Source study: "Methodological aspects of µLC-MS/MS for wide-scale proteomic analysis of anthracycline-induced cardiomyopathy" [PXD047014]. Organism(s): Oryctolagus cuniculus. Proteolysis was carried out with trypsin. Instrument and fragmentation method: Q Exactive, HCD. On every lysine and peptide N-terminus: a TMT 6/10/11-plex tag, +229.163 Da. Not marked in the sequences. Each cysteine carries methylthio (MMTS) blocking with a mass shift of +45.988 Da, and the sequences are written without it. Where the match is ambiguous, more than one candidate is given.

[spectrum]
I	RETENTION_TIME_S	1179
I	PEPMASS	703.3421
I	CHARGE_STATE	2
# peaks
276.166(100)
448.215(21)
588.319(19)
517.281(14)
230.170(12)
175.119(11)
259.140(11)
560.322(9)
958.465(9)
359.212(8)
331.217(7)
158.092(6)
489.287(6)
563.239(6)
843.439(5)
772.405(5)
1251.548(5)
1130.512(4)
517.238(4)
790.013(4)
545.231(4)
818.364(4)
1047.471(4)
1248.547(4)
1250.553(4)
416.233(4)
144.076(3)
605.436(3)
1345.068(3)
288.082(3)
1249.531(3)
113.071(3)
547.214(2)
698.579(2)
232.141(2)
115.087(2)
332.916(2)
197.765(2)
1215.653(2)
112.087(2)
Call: EGTAPSAN[Deamidated]GDTR (0.99)
PTMs: deamidation on N8; Calculated monoisotopic mass: 1404.6684 Da; Error: +0.9 ppm; Matched intensity: 84%; Cleavages seen: 9 of 11; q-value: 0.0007; Protein match: High mobility group nucleosome-binding domain-containing protein 3 (HMGN3, A0A5F9D7D2); Residues: 73-84; Neutral mass: 1404.670 Da; Residues whose order the peaks leave open: P5-S6, G9-D10
Marked peaks: imm. R-17 at 112.087; y1-17 at 158.092; y1 at 175.119; intact tag at 230.170; y2-17 at 259.140; y2 at 276.166; int(N[Deamidated]GD) at 288.082; a1 at 331.217; b1 at 359.212; b2 at 416.233; y4 at 448.215; a3 at 489.287; b3 at 517.281; y5-18 at 545.231; a4 at 560.322; y5 at 563.239; b4 at 588.319; b6 at 772.405; y8 at 818.364; b7 at 843.439; b8 at 958.465; y11 at 1047.471; b10 at 1130.512